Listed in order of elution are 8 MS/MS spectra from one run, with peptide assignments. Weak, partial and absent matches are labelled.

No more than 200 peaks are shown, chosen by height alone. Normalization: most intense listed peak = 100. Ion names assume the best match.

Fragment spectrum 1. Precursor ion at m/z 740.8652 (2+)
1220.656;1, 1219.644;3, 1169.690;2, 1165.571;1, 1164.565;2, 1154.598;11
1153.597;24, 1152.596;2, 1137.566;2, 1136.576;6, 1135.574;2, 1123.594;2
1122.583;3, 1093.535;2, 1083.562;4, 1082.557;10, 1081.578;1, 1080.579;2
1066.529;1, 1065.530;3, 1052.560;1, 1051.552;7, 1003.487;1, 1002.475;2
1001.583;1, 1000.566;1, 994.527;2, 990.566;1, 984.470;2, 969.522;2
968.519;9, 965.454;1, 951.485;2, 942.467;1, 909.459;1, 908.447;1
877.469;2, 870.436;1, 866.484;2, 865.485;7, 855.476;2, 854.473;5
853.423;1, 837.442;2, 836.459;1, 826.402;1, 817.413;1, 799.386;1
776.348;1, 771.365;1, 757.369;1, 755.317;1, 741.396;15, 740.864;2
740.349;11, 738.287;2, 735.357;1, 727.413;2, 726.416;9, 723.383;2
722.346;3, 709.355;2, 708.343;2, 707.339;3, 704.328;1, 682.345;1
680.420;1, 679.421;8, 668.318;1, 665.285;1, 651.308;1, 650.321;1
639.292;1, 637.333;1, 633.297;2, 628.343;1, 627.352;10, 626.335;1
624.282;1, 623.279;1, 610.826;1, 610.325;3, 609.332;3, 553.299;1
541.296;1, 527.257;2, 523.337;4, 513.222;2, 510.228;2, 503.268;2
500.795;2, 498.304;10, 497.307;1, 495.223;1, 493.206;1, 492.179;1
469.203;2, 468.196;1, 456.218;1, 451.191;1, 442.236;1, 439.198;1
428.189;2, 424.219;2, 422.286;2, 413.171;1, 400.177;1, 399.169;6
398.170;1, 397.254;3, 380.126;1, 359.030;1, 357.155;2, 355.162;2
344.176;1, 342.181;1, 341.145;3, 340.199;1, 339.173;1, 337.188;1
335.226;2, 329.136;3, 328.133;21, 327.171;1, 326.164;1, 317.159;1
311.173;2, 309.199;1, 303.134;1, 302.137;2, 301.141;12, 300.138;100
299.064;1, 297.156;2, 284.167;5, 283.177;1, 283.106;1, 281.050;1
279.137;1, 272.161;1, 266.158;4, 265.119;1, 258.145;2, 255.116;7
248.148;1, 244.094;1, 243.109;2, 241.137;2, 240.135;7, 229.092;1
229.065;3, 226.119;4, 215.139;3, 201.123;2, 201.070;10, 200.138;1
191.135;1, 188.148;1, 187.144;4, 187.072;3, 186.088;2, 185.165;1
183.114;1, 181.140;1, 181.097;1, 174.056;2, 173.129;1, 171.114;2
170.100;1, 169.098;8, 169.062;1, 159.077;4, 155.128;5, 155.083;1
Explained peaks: y1 155.128; internal VA 171.114; internal AN 186.088; internal TL-CO 187.144; internal TL-CO iso1 188.148; a1 201.070; internal TL 215.139; internal NN 229.092; internal NQ 243.109; y2-H2O 266.158; y2 284.167; a2 300.138; a2 iso1 301.141; b2 328.133; b2 iso1 329.136; internal NNQ 357.155; y3 397.254; b3 399.169; internal ANNQ 428.189; internal NNQV 456.218; y4 498.304; b4 513.222; y5-H2O 609.332; y5-NH3 610.325; y5 627.352; y6 726.416; y6 iso1 727.413; b6-NH3 738.287; prec 2+ 740.864; b6 755.317; y7-H2O 836.459; y7-NH3 837.442; y7 854.473; y7 iso1 855.476; y8-NH3 951.485; y8 968.519; y8 iso1 969.522; y9-NH3 1065.530; y9-NH3 iso1 1066.529; y9 1082.557; y9 iso1 1083.562; y10-H2O 1135.574; y10-NH3 1136.576; y10 1153.597; y10 iso1 1154.598
Interpretation: C[+125.0477]VANNQVETLEK[+8.0142], probable

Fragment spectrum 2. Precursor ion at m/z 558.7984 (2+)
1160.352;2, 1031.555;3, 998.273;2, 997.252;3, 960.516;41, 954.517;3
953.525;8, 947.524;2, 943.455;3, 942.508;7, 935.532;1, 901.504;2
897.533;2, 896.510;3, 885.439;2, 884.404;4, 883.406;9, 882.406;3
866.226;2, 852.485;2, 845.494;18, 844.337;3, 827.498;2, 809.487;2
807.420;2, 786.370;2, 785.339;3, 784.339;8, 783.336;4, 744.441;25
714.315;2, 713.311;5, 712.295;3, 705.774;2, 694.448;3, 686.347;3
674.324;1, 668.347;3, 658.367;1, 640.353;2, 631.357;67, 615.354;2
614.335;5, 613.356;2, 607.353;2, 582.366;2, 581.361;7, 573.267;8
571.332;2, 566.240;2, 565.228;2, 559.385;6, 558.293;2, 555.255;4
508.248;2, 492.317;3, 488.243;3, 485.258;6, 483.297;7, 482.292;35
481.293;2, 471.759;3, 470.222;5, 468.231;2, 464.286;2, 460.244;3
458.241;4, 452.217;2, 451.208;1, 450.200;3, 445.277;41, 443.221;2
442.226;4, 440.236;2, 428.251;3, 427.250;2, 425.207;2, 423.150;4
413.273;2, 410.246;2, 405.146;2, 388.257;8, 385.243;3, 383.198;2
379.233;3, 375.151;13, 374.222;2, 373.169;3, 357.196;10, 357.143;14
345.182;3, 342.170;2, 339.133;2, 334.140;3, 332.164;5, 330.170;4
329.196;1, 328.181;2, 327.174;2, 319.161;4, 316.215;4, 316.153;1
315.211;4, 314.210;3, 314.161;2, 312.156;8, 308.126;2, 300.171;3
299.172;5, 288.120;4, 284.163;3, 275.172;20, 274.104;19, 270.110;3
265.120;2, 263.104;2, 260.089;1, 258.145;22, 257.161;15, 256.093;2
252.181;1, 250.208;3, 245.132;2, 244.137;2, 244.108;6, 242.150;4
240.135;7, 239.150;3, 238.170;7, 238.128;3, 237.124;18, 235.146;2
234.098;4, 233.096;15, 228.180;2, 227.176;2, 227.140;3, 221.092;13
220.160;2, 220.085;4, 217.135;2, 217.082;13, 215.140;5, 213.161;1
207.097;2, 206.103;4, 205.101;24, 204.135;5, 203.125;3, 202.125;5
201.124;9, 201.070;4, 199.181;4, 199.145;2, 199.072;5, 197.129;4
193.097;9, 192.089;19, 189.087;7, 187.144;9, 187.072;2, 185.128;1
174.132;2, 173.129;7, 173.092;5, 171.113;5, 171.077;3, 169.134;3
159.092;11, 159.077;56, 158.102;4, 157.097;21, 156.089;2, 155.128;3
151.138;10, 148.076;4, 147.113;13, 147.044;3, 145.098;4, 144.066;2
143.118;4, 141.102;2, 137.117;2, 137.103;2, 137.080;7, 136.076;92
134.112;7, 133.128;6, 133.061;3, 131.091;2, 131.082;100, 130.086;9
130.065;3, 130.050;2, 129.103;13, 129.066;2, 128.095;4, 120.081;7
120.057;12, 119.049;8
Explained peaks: imm F 120.081; y1-H2O 133.128; y1-NH3 134.112; imm Y 136.076; imm Y iso1 137.080; y1 151.138; a2 193.097; y2-H2O 220.160; b2 221.092; y2 238.170; b3 308.126; y3 385.243; b4-H2O 405.146; b4 423.150; y4-H2O 464.286; y4 482.292; y4 iso1 483.297; y5 581.361; y5 iso1 582.366; y6 694.448; y8 896.510; y9 953.525
Interpretation: YGSDIVPFSK(+4.03), probable

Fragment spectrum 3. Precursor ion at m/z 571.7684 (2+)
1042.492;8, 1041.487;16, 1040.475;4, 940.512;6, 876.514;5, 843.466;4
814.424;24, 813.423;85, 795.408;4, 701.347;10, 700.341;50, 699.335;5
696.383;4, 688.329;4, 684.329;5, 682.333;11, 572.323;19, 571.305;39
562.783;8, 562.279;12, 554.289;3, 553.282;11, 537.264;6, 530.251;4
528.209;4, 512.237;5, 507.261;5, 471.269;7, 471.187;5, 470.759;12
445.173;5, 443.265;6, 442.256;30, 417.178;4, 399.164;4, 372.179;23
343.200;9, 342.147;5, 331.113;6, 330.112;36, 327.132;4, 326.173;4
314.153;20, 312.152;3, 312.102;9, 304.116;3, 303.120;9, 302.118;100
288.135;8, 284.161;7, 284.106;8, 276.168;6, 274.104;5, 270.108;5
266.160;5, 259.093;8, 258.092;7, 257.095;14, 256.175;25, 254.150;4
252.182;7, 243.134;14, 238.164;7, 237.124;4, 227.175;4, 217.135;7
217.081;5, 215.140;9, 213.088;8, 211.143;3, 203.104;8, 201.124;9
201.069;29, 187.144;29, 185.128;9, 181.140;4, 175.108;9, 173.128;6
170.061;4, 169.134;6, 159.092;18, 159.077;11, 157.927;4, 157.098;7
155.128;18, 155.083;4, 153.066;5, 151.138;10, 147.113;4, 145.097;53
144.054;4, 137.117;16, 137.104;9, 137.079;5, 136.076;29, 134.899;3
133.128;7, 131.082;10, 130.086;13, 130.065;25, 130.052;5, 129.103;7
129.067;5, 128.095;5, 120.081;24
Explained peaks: y1-H2O 137.117; y1 155.128; imm W 159.092; y2-H2O 238.164; y2 256.175; a2 302.118; a2 iso1 303.120; b2-H2O 312.102; b2 330.112; b2 iso1 331.113; internal LEE 372.179; internal EWT-H2O 399.164; internal EWT 417.178; y3 442.256; internal EEW 445.173; y7-H2O 2+ 512.237; y4-H2O 553.282; y4-H2O iso1 554.289; y5-H2O 682.333; y5 700.341; y5 iso1 701.347; y6-H2O 795.408; y6 813.423; y6 iso1 814.424; y7 1041.487; y7 iso1 1042.492
Interpretation: TC[+125.0477]LEEWTK[+8.0142], probable

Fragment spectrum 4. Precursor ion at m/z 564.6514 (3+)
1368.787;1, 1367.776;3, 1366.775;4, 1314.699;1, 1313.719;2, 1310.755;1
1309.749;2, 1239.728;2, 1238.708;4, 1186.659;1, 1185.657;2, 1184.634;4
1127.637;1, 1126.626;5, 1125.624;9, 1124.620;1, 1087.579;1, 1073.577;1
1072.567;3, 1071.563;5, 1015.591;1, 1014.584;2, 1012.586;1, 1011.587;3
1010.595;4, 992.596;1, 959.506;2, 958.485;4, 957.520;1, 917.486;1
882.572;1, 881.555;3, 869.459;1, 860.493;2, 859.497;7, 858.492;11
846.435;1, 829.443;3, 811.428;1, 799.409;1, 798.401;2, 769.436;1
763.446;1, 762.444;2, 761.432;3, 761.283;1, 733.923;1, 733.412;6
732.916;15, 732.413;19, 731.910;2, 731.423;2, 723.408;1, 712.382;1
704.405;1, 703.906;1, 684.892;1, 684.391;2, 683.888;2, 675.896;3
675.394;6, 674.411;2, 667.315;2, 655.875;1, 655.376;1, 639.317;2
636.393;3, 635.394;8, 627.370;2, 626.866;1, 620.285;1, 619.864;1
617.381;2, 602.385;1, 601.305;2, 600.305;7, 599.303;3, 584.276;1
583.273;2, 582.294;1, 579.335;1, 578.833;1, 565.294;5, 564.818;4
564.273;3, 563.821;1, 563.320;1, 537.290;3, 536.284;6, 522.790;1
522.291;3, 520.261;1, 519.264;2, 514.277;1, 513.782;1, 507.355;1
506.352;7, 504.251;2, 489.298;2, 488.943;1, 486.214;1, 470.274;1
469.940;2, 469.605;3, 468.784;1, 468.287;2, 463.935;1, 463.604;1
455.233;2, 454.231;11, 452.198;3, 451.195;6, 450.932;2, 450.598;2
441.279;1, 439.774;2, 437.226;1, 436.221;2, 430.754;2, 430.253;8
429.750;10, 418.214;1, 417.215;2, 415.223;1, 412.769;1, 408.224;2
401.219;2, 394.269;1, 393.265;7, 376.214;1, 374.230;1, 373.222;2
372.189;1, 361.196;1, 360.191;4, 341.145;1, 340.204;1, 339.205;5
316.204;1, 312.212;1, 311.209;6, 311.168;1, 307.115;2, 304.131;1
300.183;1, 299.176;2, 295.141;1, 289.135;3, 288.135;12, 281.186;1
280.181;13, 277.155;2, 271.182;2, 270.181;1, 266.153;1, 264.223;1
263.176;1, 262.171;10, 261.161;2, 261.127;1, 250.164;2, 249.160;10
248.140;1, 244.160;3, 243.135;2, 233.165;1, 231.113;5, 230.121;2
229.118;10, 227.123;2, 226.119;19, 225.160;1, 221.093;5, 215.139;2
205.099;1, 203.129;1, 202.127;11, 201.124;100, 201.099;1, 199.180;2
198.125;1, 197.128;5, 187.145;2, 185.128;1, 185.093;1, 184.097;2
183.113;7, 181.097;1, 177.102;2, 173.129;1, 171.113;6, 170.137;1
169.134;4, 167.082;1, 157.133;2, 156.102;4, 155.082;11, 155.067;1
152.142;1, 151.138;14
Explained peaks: no assignments
Interpretation: no peptide assigned

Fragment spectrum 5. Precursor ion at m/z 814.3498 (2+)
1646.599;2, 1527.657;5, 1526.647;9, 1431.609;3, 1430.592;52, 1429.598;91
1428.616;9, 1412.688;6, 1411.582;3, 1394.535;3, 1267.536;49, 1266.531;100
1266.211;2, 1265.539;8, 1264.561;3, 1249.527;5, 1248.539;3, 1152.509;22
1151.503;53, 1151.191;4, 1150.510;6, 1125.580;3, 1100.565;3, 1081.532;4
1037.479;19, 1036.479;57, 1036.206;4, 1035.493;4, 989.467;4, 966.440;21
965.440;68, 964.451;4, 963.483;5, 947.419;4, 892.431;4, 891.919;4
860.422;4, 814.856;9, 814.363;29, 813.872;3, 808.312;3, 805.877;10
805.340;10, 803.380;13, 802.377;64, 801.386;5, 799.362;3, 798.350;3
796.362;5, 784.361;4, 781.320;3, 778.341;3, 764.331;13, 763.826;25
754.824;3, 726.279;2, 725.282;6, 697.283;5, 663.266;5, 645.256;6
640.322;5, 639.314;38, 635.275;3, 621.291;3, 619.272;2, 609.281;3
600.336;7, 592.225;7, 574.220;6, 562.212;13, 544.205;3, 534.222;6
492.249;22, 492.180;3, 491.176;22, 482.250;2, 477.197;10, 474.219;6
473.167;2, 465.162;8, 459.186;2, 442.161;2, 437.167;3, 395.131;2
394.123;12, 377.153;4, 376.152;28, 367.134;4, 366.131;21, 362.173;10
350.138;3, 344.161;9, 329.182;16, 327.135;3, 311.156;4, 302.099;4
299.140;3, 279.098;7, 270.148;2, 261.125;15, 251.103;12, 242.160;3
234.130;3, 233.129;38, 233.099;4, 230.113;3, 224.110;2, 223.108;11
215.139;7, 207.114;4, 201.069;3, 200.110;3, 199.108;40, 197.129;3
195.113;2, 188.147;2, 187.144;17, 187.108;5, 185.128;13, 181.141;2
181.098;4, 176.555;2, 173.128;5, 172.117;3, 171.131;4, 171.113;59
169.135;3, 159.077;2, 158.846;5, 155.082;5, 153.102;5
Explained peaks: a2 171.113; a2 iso1 172.117; b2-H2O 181.098; y1 185.128; b2 199.108; b2 iso1 200.110; internal PY-CO 233.129; internal PY-CO iso1 234.130; internal YD-CO 251.103; internal PY 261.125; internal YD 279.098; internal YY-CO 299.140; internal DDA 302.099; internal YY 327.135; y3 329.182; b3-H2O 344.161; internal DAY 350.138; b3 362.173; internal PYD 376.152; internal PYD iso1 377.153; internal YDD 394.123; b4-H2O 459.186; internal YDDA 465.162; y7-H2O 2+ 474.219; b4 477.197; internal PYDD 491.176; internal PYDD iso1 492.180; y4 492.249; internal PYDDA 562.212; b5-H2O 574.220; b5 592.225; y5 639.314; y5 iso1 640.322; b6-H2O 645.256; b6 663.266; internal PYDDAY 725.282; internal PYDDAY iso1 726.279; y12-H2O 2+ 754.824; y12 2+ 763.826; y12 2+ iso1 764.331; y6-H2O 784.361; y6 802.377; y6 iso1 803.380; prec-H2O 2+ 805.340; b7-H2O 808.312; y7 965.440; y7 iso1 966.440; y8 1036.479; y8 iso1 1037.479; y9 1151.503; y9 iso1 1152.509; y10 1266.531; y10 iso1 1267.536; y11-H2O 1411.582; y11 1429.598; y11 iso1 1430.592; y12 1526.647; y12 iso1 1527.657
Interpretation: TPYDDAYYFYGSR(+10.01), secure

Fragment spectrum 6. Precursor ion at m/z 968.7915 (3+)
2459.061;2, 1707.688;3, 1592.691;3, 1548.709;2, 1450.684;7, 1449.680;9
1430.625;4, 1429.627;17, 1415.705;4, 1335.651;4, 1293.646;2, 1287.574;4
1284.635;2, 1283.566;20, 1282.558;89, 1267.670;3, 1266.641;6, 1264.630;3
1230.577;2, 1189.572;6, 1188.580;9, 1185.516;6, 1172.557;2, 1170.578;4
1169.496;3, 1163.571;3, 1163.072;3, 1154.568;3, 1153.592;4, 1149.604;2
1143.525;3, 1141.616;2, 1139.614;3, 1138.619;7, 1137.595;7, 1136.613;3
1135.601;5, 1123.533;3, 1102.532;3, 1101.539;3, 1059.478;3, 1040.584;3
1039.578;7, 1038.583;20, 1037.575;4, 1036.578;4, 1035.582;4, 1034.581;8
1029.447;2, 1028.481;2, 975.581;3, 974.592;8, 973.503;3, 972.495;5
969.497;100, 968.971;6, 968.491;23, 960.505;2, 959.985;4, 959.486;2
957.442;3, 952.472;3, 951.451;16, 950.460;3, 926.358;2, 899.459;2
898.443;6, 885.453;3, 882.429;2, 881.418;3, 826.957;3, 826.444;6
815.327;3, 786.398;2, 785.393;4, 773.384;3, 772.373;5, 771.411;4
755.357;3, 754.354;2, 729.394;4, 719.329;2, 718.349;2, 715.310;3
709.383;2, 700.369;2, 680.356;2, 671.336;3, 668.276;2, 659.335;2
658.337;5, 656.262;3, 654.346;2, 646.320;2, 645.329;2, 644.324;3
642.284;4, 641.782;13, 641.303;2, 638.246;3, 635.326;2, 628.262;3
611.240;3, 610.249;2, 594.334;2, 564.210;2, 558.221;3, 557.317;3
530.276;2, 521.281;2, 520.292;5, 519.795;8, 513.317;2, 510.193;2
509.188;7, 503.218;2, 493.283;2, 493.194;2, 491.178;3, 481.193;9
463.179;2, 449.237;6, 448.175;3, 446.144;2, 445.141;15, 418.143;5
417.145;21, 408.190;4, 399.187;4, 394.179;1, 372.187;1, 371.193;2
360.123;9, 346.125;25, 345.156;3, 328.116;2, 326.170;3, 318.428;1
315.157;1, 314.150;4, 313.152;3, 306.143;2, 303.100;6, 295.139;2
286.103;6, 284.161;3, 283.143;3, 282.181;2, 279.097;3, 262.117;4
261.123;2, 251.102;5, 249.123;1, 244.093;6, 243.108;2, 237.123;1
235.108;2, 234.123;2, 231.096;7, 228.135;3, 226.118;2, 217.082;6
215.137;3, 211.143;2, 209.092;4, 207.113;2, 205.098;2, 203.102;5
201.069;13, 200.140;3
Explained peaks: b2 217.082; y5-NH3 2+ 314.150; a3 417.145; b3 445.141; b3 iso1 446.144; y4 530.276; b4 558.221; y5 644.324; y5 iso1 645.329; b6 754.354; y6-NH3 755.357; y6 772.373; y7 885.453; y8 972.495; y8 iso1 973.503; b9 1029.447; y9 1101.539; y10-H2O 1170.578; y10 1188.580; y11 1335.651; y12 1449.680; y12 iso1 1450.684
Interpretation: TDC[+125.0477]LPVSSTAQNINFSESIQNYTDK[+4.0251], probable

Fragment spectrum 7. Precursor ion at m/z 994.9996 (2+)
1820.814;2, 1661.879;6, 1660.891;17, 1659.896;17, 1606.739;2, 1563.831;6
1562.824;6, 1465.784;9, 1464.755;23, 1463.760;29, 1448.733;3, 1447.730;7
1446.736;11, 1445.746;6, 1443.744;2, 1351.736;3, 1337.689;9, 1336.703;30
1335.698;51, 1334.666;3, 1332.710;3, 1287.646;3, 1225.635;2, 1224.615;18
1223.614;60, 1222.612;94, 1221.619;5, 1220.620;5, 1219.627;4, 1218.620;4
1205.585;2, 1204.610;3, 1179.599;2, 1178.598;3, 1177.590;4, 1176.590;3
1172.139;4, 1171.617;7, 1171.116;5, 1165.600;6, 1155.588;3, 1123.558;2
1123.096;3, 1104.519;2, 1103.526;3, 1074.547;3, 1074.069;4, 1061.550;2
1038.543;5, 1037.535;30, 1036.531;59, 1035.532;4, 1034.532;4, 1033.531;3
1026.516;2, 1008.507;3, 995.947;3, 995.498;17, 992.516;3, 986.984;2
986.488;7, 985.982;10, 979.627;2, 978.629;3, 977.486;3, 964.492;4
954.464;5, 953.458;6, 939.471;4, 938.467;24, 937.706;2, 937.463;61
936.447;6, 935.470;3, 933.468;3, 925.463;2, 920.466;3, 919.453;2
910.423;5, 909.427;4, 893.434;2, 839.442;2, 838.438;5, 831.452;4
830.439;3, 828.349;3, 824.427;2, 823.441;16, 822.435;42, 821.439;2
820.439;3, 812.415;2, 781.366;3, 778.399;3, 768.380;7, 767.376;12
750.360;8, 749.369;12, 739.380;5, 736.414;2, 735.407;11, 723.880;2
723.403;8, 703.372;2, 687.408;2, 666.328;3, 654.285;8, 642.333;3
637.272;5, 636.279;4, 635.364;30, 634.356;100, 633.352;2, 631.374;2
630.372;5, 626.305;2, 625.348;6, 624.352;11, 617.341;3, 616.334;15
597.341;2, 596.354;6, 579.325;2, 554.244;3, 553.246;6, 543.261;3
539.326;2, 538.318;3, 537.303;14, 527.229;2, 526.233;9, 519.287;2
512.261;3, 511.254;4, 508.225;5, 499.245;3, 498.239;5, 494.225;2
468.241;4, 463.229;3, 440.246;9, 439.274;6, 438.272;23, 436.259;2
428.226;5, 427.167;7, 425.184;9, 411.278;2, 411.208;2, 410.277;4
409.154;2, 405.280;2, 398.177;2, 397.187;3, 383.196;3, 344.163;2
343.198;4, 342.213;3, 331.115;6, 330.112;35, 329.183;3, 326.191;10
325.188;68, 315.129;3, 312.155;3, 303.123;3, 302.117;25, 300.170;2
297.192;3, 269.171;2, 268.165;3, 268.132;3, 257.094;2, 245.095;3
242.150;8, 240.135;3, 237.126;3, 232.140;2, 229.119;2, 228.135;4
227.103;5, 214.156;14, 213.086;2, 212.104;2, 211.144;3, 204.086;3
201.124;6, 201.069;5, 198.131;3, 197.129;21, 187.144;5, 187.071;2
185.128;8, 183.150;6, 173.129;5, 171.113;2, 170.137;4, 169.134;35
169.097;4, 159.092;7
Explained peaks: imm W 159.092; internal PV-CO 169.134; internal PV-CO iso1 170.137; y1 185.128; internal PV 197.129; internal PV iso1 198.131; internal QL-CO 214.156; internal VQ 228.135; internal QL 242.150; y2-H2O 268.165; internal LW 300.170; a2 302.117; a2 iso1 303.123; y3-H2O 325.188; y3-H2O iso1 326.191; b2 330.112; b2 iso1 331.115; y3 343.198; internal STPP 383.196; b3-H2O 409.154; internal C[+125.0477]PV 425.184; b3 427.167; internal PVQL 438.272; internal PVQL iso1 439.274; y4 440.246; a4 498.239; a4 iso1 499.245; b4-H2O 508.225; b4 526.233; y5 537.303; internal C[+125.0477]PVQ 553.246; internal C[+125.0477]PVQ iso1 554.244; internal PVQLW 624.352; y6 634.356; y6 iso1 635.364; b5-H2O 636.279; b5-NH3 637.272; y7 735.407; y7 iso1 736.414; a6 739.380; b6-H2O 749.369; b6 767.376; b6 iso1 768.380; y8 822.435; y8 iso1 823.441; y15 2+ 830.439; y9-H2O 919.453; a7 925.463; y16-H2O 2+ 935.470; y9 937.463; y9 iso1 938.467; y9 iso2 939.471; b7 953.458; b7 iso1 954.464; prec-H2O 2+ 985.982; prec-H2O 2+ iso1 986.488; prec-H2O 2+ iso2 986.984; y10 1036.531; y10 iso1 1037.535; y10 iso2 1038.543; y11-H2O 1204.610; y11-NH3 1205.585; y11 1222.612; y11 iso1 1223.614; y11 iso2 1224.615; y12 1335.698; y12 iso1 1336.703; y13-H2O 1445.746; y13-NH3 1446.736; y13-NH3 iso1 1447.730; y13-NH3 iso2 1448.733; y13 1463.760; y13 iso1 1464.755; y14 1562.824; y14 iso1 1563.831
Interpretation: TC[+125.0477]PVQLWVDSTPPPGTR[+10.0083], probable

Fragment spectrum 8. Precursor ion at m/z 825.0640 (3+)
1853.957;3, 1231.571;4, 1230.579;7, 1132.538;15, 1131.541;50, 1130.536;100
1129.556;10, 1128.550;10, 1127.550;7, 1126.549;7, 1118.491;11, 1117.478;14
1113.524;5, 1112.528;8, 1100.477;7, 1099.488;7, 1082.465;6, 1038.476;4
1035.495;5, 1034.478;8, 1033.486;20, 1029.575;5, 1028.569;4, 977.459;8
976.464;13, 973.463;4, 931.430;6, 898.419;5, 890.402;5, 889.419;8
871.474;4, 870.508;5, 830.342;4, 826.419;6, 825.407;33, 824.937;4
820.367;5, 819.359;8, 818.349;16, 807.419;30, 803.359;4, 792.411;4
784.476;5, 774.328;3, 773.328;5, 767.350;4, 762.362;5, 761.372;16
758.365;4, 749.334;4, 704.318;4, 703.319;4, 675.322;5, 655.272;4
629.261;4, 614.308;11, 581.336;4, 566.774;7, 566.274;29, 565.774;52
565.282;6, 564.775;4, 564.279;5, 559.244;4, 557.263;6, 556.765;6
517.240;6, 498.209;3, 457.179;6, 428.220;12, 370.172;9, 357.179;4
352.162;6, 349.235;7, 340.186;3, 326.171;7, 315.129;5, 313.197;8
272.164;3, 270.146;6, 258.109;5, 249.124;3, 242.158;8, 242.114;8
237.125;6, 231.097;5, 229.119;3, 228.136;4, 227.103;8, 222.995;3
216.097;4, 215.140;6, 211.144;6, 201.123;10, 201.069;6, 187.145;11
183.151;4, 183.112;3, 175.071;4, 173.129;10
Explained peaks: internal SL-CO 173.129; b2 175.071; internal SL-H2O 183.112; internal IP-CO 183.151; internal SL 201.123; internal IP 211.144; internal SQ 216.097; internal PGS 242.114; y2 242.158; internal QE 258.109; b3-H2O 270.146; y3 313.197; internal QEG 315.129; b4-H2O 357.179; internal PGSQ 370.172; y4 428.220; y9 2+ 517.240; y10-H2O 2+ 556.765; y10-H2O 2+ iso1 557.263; y10 2+ 565.774; y10 2+ iso1 566.274; y10 2+ iso2 566.774; y5 614.308; internal PGSQFW 703.319; internal PGSQFW iso1 704.318; y6 761.372; b7 803.359; y7 889.419; b8 931.430; y8 976.464; y8 iso1 977.459; y9 1033.486; b10-H2O 1099.488; b10-NH3 1100.477; y10-H2O 1112.528; y10-H2O iso1 1113.524; b10 1117.478; b10 iso1 1118.491; y10 1130.536; y10 iso1 1131.541; y10 iso2 1132.538; b11 1230.579
Interpretation: SSLSC[+125.0477]SLQEGLIPGSQFWDASK[+8.0142], probable

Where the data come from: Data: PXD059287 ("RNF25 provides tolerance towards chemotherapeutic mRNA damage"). Origin (species): Homo sapiens. SILAC HAP1 lysates (RIPA, 500 mM NaCl, sonication) pooled 1:1:1, acetone precipitated, trypsin digested; diGly antibody or TiO2 enrichment, SCX fractionation, StageTips; nanoLC C18 55 cm, DDA top15 HCD on Orbitrap. Sample details: strain: HAP1; material: cells; dose: 5 µM; time: 4 hours; extract: diGly (ubiquitin remnant) peptide enrichment. Protein digestion was performed with trypsin. Spectra were acquired by HCD fragmentation; the instrument was Q Exactive Plus.